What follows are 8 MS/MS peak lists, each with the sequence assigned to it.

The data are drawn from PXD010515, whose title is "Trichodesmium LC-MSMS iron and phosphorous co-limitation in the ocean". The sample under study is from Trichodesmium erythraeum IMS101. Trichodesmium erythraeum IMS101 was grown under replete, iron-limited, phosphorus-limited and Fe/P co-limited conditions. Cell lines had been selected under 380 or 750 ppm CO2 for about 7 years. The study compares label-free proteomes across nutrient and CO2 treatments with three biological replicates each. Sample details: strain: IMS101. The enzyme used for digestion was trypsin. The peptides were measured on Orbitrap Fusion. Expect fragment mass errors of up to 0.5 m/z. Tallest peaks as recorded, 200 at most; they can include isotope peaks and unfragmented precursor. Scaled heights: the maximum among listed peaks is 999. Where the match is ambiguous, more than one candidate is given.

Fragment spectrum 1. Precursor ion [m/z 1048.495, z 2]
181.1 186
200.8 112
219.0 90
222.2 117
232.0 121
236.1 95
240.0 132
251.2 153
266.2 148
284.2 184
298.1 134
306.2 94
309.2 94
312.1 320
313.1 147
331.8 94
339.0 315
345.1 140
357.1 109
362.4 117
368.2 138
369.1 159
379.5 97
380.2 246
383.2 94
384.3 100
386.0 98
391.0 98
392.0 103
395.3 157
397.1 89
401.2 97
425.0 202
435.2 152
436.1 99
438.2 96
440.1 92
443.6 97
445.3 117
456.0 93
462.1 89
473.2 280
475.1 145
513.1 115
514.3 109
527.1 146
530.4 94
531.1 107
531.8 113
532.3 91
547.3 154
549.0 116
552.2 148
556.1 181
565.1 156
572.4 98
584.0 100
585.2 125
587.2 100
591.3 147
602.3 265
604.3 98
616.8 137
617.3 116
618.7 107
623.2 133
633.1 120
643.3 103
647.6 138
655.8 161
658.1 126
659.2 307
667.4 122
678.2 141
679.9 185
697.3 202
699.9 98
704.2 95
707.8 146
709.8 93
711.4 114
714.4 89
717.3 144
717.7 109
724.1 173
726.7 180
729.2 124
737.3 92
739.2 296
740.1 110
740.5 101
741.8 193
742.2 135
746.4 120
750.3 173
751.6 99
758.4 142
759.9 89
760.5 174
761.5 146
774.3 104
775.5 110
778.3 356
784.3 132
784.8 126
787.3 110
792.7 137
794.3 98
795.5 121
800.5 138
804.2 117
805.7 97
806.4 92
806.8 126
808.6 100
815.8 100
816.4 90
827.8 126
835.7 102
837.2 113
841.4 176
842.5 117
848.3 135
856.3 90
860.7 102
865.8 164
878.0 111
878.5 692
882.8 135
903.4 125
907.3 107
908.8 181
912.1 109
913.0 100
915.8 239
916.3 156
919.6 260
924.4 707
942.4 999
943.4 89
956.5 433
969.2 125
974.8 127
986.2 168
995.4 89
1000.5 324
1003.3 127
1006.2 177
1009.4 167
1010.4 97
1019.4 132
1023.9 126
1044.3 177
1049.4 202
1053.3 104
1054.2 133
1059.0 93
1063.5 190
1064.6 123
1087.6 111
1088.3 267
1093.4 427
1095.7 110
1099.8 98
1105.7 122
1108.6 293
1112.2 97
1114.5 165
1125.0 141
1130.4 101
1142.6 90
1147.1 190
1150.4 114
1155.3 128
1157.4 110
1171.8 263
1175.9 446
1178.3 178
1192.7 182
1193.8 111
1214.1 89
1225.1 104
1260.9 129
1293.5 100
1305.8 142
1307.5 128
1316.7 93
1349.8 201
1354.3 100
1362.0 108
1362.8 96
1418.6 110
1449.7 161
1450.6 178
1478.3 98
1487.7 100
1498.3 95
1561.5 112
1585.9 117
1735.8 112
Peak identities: b3-NH3 or y3 = 345.1, b4-H2O = 401.2, y4 = 473.2, y5 = 572.4, y6 = 659.2, b7 = 704.2, b8-NH3 = 774.3, y9 = 1063.5, y9 13C = 1064.6, y10 = 1192.7, y10 13C = 1193.8, y11 = 1305.8, y13 = 1449.7, y13 13C = 1450.6
ID: C(cam)NSGNNGSLEQYISVQAVR, 90%
Modified residues: carbamidomethylation on C1
Matched intensity: 7%
Bonds covered: 8 of 18
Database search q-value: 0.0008
From protein: ROK domain containing protein (Tery_2875, Q110M6)
Protein positions: 177-195
Order not shown by the fragments: C1-N6, Q11-I13, Q16-R19

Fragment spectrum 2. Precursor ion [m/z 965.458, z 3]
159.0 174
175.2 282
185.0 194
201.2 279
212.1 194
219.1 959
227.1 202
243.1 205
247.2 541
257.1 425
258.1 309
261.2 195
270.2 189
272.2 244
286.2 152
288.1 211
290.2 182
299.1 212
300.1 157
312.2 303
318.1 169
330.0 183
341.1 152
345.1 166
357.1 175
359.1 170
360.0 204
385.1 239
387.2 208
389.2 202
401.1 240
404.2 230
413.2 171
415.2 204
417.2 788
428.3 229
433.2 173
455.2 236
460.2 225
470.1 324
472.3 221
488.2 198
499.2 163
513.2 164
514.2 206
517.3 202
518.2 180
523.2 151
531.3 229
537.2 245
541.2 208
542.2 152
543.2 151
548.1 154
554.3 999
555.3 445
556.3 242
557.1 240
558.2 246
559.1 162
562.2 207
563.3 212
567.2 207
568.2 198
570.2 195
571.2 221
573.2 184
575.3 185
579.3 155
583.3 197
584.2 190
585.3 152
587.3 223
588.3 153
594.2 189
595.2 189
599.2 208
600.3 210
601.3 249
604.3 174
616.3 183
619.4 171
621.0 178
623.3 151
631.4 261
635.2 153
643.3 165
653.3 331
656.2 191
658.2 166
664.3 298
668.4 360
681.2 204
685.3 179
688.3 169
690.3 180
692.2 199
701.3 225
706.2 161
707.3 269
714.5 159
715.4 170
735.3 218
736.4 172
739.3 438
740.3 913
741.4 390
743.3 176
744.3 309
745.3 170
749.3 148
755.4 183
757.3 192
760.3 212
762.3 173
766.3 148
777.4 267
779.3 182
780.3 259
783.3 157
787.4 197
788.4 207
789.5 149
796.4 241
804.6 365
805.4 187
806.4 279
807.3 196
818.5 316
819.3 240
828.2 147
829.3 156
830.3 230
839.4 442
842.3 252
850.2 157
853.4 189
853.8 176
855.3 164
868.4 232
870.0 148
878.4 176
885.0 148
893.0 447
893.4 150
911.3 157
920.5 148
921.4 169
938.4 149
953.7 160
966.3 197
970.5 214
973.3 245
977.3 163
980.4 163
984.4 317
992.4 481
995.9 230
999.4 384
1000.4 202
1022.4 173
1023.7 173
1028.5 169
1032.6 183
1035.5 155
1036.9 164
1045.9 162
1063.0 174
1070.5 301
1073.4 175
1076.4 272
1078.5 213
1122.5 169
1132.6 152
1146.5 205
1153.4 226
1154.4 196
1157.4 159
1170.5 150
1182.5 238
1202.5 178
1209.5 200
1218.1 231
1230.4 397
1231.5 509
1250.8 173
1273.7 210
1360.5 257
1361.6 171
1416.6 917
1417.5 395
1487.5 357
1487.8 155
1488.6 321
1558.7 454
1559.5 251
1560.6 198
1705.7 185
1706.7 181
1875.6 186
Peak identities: y1 = 175.2, a2 = 219.1, b2 = 247.2, a3 = 290.2, b3 = 318.1, b4-H2O = 387.2, y4 = 417.2, y5-NH3 = 537.2, y5 = 554.3, y5 13C = 555.3, y6 = 653.3, y7 = 740.3, y7 13C = 741.4, y14²⁺ = 744.3, b8-H2O = 787.4, b8 = 805.4, y8 = 839.4, y16²⁺ = 853.4, y18²⁺ = 938.4, y19²⁺ = 995.9, y9 = 999.4, y9 13C = 1000.4, b20²⁺ = 1028.5, y10 = 1070.5, b11 = 1076.4, y11 = 1230.4, y13 = 1416.6, y13 13C = 1417.5, y14 = 1487.5, y15 = 1558.7, y15 13C = 1559.5, y16 = 1705.7, y16 13C = 1706.7
ID: VFASADTLVDGLFAAGEC(cam)AC(cam)VSVHGANR, 99%
Modified residues: carbamidomethylation on C18 and carbamidomethylation on C20
Matched intensity: 27%
Bonds covered: 19 of 27
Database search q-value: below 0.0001
From protein: Succinate dehydrogenase flavoprotein subunit (Tery_2474, Q111Z1)
Protein positions: 362-389
Order not shown by the fragments: V1-F2, S4-L8, G16-E17, G25-N27

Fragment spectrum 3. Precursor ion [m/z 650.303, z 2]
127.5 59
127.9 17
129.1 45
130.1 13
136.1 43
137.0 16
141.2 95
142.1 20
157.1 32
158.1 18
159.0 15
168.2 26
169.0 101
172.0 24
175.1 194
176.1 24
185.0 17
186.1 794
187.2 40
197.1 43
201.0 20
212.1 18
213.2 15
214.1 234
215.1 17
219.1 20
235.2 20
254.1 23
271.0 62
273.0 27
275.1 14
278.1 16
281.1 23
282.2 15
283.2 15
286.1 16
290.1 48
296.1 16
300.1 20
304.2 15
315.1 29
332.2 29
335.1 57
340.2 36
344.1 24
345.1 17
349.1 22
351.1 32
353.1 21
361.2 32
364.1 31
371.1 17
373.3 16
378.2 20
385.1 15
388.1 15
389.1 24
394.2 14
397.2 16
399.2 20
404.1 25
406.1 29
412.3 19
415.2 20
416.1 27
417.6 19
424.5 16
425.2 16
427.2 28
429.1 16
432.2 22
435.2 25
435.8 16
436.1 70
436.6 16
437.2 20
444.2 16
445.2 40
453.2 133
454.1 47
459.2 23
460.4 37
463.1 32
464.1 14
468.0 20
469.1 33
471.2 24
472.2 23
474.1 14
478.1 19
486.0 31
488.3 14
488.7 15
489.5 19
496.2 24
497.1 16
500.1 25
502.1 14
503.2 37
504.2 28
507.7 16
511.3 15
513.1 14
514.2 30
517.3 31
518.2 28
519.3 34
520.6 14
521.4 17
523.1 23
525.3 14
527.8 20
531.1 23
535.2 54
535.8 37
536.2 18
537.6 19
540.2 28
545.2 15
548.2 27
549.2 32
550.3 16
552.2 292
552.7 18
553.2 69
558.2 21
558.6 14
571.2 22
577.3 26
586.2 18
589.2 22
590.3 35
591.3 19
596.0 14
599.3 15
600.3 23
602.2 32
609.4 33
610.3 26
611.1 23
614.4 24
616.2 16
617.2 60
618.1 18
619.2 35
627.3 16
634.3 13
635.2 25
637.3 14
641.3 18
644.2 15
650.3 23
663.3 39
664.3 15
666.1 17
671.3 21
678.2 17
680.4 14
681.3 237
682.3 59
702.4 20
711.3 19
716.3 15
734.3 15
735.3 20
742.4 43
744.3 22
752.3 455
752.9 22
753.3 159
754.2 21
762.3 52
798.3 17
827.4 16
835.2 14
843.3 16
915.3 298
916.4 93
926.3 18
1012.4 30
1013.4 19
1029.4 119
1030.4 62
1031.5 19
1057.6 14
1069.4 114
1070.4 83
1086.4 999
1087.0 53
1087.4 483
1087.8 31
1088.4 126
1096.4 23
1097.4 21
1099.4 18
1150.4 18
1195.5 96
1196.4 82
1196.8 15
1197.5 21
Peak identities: imm. Y = 136.1, y1-H2O = 157.1, y1 = 175.1, a2 = 186.1, b2-NH3 = 197.1, b2 = 214.1, b3-NH3 = 254.1, b3 = 271.0, y2-NH3 = 273.0, y2 = 290.1, y3-NH3 = 436.1, y3 = 453.2, y3 13C = 454.1, b5 = 548.2, y4 = 552.2, b6-NH3 = 602.2, b6 = 619.2, y5-H2O = 663.3, y5 = 681.3, y5 13C = 682.3, y6 = 752.3, y7 = 915.3, y7 13C = 916.4, y8-NH3 = 1012.4, y8-NH3 13C = 1013.4, y8 = 1029.4, y8 13C = 1030.4, y9-NH3 = 1069.4, y9-NH3 13C = 1070.4, y9 = 1086.4
ID: NVGNYAEVYDR, 99%
Modified residues: none
Matched intensity: 49%
Bonds covered: 9 of 10
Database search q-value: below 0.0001
From protein: Extracellular solute-binding protein, family 3 (Tery_1998, Q113S7)
Protein positions: 303-313
Order not shown by the fragments: N1-V2

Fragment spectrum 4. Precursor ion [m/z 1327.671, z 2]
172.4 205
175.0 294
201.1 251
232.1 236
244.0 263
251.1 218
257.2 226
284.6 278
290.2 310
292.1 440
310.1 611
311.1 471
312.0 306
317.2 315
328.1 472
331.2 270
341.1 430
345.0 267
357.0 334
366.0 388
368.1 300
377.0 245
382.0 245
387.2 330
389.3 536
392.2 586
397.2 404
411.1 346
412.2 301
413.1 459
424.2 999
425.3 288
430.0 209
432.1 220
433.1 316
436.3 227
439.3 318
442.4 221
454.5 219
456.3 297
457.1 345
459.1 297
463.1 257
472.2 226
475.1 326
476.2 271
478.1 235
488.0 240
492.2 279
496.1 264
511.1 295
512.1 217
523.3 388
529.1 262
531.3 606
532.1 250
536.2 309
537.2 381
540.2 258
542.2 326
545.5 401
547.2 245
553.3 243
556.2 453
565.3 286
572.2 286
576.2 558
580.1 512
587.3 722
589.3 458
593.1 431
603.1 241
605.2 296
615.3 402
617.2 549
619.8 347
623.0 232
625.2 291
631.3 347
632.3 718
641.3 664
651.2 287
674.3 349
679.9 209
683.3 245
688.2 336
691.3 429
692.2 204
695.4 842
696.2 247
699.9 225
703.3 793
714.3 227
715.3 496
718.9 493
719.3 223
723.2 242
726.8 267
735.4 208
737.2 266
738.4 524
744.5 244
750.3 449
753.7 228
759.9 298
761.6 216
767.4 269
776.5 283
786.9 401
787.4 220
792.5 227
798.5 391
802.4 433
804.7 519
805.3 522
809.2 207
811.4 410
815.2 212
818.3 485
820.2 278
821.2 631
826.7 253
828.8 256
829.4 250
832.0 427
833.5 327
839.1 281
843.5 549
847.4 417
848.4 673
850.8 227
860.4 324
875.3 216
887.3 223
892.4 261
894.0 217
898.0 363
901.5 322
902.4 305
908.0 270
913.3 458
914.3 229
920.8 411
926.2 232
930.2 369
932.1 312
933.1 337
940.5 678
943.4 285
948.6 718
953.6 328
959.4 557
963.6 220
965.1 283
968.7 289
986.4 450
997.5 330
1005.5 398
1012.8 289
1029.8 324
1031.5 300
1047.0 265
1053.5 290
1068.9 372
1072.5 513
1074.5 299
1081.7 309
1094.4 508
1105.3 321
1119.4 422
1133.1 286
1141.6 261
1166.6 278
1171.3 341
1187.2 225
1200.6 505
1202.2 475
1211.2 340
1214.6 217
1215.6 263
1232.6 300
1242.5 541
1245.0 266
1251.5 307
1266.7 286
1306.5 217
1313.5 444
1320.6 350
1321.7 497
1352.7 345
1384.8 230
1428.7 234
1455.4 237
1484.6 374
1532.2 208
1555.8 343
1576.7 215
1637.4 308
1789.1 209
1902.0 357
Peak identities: y2-H2O = 257.2, b3-H2O = 310.1, b3 = 328.1, y3 = 389.3, y5-NH3 = 572.2, y5 = 589.3, b6 = 719.3, y14²⁺ = 804.7, y7 = 818.3, b7-H2O = 829.4, b7 = 847.4, b8-NH3 = 943.4, y17²⁺ = 968.7, y11-H2O = 1214.6, y11-NH3 = 1215.6, y11 = 1232.6
ID: QAQLYDQLSYLVTALENDSINQK, 90%
Modified residues: none
Matched intensity: 8%
Bonds covered: 8 of 22
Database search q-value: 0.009
From protein: Uncharacterized protein (Tery_3250, Q10ZG0)
Protein positions: 309-331
Order not shown by the fragments: Q1-Q3, L4-D6, L8-S9, Y10-V12, T13-E16, N17-D18, S19-I20, N21-K23

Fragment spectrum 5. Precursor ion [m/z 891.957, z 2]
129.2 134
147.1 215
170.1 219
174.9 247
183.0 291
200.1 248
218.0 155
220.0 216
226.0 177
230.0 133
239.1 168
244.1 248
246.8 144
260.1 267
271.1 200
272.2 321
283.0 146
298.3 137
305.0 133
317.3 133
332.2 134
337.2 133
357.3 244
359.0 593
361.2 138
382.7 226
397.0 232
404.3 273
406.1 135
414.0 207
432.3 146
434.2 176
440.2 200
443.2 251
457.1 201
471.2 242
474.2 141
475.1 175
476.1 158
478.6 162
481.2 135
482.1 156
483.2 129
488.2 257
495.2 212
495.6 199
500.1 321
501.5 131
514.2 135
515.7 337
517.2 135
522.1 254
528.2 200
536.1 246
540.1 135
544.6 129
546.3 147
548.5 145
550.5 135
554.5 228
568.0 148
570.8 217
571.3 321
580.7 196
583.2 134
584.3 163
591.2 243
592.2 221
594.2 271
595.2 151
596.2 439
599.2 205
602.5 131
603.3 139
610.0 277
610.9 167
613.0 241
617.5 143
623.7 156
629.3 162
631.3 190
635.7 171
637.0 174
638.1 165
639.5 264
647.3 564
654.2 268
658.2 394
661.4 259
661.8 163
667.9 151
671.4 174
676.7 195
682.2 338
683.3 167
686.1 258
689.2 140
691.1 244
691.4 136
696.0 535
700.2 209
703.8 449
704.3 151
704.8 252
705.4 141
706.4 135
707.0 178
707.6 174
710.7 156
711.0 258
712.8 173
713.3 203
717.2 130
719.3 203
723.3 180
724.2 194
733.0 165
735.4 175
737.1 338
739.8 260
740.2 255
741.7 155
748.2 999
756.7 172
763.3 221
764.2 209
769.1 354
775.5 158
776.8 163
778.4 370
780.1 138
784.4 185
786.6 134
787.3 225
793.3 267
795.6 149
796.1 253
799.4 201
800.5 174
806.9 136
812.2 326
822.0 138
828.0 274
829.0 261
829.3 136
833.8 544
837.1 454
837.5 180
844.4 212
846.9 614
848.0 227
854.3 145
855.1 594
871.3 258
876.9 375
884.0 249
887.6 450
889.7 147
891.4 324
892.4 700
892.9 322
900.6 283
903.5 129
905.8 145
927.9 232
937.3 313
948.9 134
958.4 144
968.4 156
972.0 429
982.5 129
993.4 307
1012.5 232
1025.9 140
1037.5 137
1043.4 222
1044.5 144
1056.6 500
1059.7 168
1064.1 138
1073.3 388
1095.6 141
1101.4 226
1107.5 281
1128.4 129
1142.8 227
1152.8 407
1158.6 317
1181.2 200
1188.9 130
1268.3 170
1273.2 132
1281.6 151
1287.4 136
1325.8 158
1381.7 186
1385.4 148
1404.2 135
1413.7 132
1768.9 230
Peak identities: y1 = 147.1, a2 = 218.0, y2 = 260.1, b3 or y3 = 359.0, b4-NH3 = 471.2, y4 = 474.2, b4 = 488.2, y5 = 602.5, b6-NH3 = 723.3, b6 = 740.2, y9 = 1043.4, y9 13C = 1044.5, y10 = 1158.6
ID: NMIEHDLKAEQDVIK, 90%
Modified residues: none
Matched intensity: 7%
Bonds covered: 7 of 14
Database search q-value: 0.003
From protein: Ferritin and Dps (dps, Q5GMY2)
Protein positions: 118-132
Order not shown by the fragments: N1-E4, L7-E10, D12-V13

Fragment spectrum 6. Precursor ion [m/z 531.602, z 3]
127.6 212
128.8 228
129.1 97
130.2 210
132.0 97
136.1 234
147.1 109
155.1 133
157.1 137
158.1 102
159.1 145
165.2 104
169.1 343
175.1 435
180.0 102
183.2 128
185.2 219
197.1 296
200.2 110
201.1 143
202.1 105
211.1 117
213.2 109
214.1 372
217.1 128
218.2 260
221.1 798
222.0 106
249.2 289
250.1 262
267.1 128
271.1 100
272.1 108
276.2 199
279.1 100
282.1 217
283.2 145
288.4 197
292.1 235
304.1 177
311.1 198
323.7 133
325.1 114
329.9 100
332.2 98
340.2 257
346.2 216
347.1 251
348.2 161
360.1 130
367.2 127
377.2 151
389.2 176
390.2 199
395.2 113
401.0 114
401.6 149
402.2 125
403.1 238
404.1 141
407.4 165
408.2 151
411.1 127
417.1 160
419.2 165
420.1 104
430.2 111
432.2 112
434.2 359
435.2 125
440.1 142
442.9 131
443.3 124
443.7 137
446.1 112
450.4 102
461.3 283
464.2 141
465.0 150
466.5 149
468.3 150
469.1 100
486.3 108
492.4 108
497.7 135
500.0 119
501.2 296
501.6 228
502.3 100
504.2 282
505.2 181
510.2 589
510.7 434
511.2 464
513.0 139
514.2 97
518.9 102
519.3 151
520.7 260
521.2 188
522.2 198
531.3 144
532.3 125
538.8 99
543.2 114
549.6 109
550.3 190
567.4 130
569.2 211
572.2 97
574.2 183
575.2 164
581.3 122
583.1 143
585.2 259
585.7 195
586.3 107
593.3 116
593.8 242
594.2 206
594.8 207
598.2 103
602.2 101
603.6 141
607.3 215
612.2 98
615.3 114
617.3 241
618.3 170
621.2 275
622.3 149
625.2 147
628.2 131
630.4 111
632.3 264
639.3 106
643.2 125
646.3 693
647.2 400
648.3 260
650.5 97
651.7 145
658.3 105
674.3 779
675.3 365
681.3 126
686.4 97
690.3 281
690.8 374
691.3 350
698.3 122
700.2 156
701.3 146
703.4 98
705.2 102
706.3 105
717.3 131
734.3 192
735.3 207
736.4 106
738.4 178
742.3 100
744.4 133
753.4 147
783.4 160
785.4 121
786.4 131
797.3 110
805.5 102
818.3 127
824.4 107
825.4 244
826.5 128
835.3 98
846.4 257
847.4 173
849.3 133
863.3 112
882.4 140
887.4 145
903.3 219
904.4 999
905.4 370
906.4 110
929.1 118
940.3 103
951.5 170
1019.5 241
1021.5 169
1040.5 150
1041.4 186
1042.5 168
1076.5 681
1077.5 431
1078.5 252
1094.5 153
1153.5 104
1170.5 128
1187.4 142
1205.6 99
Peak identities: y1 = 147.1, b2 = 214.1, y2 = 218.2, b3 = 311.1, y3 = 347.1, y4 = 434.2, y4 13C = 435.2, y10²⁺ = 520.7, y11²⁺ = 585.2, y6 = 646.3, y13²⁺ = 690.8, y8 = 846.4, y8 13C = 847.4, y10 = 1040.5
ID: VNPLEHGSLPDSEAK, 99%
Modified residues: none
Matched intensity: 10%
Bonds covered: 10 of 14
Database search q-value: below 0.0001
From protein: Serine acetyltransferase (Tery_3017, Q110A2)
Protein positions: 175-189
Order not shown by the fragments: V1-N2, H6-G7, S8-L9, P10-D11

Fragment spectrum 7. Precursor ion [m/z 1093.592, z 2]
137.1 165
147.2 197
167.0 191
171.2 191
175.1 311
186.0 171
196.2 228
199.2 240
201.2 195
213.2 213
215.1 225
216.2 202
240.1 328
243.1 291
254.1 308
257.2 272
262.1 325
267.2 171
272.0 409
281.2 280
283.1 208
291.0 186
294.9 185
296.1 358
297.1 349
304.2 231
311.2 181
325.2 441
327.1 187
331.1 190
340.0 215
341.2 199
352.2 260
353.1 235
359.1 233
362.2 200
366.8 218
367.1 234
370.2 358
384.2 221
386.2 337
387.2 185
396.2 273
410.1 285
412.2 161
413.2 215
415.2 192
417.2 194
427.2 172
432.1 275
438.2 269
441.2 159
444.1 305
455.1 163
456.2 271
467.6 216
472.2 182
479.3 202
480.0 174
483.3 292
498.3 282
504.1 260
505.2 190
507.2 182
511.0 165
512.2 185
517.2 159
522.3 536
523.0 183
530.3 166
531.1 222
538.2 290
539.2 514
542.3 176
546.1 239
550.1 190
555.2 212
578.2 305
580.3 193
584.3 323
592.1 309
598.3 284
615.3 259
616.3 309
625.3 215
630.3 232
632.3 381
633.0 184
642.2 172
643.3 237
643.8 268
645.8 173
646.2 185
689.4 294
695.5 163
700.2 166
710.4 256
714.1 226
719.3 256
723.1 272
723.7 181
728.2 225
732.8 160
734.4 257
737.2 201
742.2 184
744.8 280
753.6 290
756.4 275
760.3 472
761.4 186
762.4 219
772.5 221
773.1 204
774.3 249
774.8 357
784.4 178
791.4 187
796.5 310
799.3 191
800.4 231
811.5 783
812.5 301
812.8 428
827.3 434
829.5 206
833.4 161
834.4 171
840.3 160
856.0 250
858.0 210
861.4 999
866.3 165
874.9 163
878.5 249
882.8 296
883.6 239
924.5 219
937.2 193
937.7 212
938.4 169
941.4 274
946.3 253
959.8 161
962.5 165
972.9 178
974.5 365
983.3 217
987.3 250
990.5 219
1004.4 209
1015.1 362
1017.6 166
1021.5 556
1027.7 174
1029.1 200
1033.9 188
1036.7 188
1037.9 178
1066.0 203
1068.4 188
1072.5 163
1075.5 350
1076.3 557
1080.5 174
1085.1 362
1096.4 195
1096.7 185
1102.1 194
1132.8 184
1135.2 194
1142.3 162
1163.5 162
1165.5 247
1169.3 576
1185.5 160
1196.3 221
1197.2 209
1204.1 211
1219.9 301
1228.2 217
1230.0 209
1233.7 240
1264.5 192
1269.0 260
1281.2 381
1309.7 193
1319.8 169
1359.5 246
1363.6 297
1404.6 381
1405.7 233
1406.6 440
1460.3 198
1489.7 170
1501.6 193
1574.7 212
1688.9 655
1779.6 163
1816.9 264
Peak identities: y1 = 175.1, b3-H2O = 352.2, b3 = 370.2, b4-NH3 = 410.1, y4-NH3 = 415.2, b4 = 427.2, y4 = 432.1, b5 = 498.3, b6-NH3 = 538.2, b6 = 555.2, y6-NH3 = 615.3, y6 = 632.3, y7 = 689.4, y8 or y15²⁺ = 760.3, y9 = 861.4, y10 = 974.5, y14 = 1404.6, y14 13C = 1405.7, y17 = 1688.9, y19 = 1816.9
ID: QIQGAGLNTDTLITAGVTSGLR, 98%
Modified residues: none
Matched intensity: 14%
Bonds covered: 11 of 21
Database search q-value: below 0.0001
From protein: ABC-1 (Tery_2512, Q111V6)
Protein positions: 263-284
Order not shown by the fragments: Q1-Q3, L7-N8, T9-L12, T14-A15, V17-T18, S19-L21

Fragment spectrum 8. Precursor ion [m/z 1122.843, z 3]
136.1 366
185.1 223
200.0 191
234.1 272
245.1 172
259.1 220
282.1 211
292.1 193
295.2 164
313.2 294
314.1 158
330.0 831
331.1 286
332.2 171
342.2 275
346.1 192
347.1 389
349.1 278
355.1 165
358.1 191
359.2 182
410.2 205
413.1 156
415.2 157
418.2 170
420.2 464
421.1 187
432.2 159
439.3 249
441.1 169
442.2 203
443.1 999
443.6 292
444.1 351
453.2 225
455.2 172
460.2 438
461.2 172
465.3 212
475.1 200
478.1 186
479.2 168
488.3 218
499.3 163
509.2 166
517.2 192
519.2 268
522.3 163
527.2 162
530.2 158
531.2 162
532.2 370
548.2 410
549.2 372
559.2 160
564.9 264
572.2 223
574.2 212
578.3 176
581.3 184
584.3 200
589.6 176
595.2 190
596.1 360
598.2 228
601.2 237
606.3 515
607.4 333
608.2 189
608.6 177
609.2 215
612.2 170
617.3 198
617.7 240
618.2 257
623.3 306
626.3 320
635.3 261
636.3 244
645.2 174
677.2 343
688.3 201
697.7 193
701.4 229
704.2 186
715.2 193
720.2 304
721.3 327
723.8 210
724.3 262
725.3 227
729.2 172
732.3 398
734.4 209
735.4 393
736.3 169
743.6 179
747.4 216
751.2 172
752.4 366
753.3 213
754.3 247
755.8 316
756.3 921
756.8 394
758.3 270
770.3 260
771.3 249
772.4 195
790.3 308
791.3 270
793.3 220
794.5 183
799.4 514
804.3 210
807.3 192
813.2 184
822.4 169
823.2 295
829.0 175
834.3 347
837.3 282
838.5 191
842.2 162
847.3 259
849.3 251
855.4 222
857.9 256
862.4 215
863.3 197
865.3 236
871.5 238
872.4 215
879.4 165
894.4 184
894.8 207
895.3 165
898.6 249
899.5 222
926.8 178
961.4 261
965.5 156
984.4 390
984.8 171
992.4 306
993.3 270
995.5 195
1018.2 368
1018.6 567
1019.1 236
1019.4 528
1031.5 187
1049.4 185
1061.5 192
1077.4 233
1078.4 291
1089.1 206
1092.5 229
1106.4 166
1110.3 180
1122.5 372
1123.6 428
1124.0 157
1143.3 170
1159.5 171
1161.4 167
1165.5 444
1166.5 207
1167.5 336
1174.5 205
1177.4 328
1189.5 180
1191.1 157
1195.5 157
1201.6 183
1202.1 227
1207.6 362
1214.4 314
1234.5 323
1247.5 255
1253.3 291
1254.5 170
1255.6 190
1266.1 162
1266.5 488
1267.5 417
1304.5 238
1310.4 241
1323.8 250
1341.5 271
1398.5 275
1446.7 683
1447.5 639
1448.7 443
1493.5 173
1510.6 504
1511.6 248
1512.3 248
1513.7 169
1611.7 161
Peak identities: imm. Y = 136.1, y2 = 234.1, b2-NH3 = 259.1, b3-NH3 = 330.0, b3 = 347.1, y4 = 420.2, b4-H2O = 442.2, b4-NH3 = 443.1, b4 = 460.2, b4 13C = 461.2, y5-H2O = 530.2, y5 = 548.2, b5-NH3 = 606.3, b5 = 623.3, y6 = 677.2, b6 = 752.4, b6 13C = 753.3, y14²⁺ = 755.8, y7 = 790.3, b7 = 865.3, y9 = 961.4, y10 = 1018.6, y11 = 1165.5, y11 13C = 1166.5, b10 = 1195.5, b11-H2O = 1234.5, y12 = 1266.5, y12 13C = 1267.5, b12-NH3 = 1398.5, y14 = 1510.6, y14 13C = 1511.6
ID: QM(ox)ALYEINDTGYQALEPM(ox)TFGGNLEQDASK, 98%
Modified residues: oxidation on M2 and oxidation on M18
Matched intensity: 22%
Bonds covered: 16 of 29
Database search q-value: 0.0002
From protein: NifX (nifX, Q9KJL6)
Protein positions: 22-51
Order not shown by the fragments: Q1-A3, N8-T10, G11-E16, P17-M18, G22-N23, D27-A28, S29-K30